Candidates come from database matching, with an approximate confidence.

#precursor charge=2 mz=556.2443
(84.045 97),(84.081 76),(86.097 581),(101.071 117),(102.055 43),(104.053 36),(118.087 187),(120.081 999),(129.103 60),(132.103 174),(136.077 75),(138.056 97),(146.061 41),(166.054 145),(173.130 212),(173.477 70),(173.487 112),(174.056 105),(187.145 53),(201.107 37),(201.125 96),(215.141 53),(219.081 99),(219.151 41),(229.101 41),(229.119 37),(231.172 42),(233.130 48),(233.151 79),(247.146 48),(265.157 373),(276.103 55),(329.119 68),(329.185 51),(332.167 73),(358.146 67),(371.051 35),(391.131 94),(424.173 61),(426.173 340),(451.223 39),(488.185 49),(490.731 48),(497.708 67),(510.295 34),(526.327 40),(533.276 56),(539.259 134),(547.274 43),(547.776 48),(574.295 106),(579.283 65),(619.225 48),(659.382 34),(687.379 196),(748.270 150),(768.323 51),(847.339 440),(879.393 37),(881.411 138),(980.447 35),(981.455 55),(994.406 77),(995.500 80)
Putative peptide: M[Oxidation]QDPMEVFV (99%)
PTMs: oxidation on M1
Calculated mass: 1110.4726 Da
Matched intensity: 40%
Backbone bonds with an ion: 7 of 8
Protein: ATP-dependent RNA helicase DDX39A (DDX39A, O00148)
Location: 242-250
Precursor neutral mass: 1110.474 Da
Order not fixed by the main ion series: M1-Q2
Marked peaks:
(84.045 97) immonium E-H2O,(84.081 76) ?,(86.097 581) ?,(101.071 117) immonium Q,(102.055 43) immonium E,(104.053 36) immonium M,(118.087 187) y1,(120.081 999) immonium F,(129.103 60) ?,(132.103 174) ?,(136.077 75) ?,(138.056 97) ?,(146.061 41) ?,(166.054 145) ?,(173.130 212) ?,(173.477 70) ?,(173.487 112) ?,(174.056 105) ?,(187.145 53) ?,(201.107 37) ?,(201.125 96) ?,(215.141 53) ?,(219.081 99) ?,(219.151 41) ?,(229.101 41) ?,(229.119 37) ?,(231.172 42) ?,(233.130 48) ?,(233.151 79) ?,(247.146 48) y2-H2O,(265.157 373) y2,(276.103 55) b2,(329.119 68) ?,(329.185 51) ?,(332.167 73) ?,(358.146 67) int. PME,(371.051 35) ?,(391.131 94) b3,(424.173 61) ?,(426.173 340) ?,(451.223 39) ?,(488.185 49) b4,(490.731 48) ?,(497.708 67) ?,(510.295 34) ?,(526.327 40) ?,(533.276 56) ?,(539.259 134) ?,(547.274 43) ?,(547.776 48) ?,(574.295 106) ?,(579.283 65) ?,(619.225 48) b5,(659.382 34) ?,(687.379 196) ?,(748.270 150) b6,(768.323 51) ?,(847.339 440) b7,(879.393 37) ?,(881.411 138) ?,(980.447 35) ?,(981.455 55) ?,(994.406 77) b8,(995.500 80) ?

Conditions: The sample under study is from Homo sapiens. Experimental condition: run type: fraction series; strain: SK-N-MC expressing HLA-A*02:01; material: cells; health: Ewing sarcoma; treatment: interferon gamma; dose: 100 IU/mL; time: 24 h; extract: HLA class I peptides (bb7.2 immunoprecipitation); fraction: 2. The peptides were measured without protease digestion. Acquired on Orbitrap Fusion with HCD.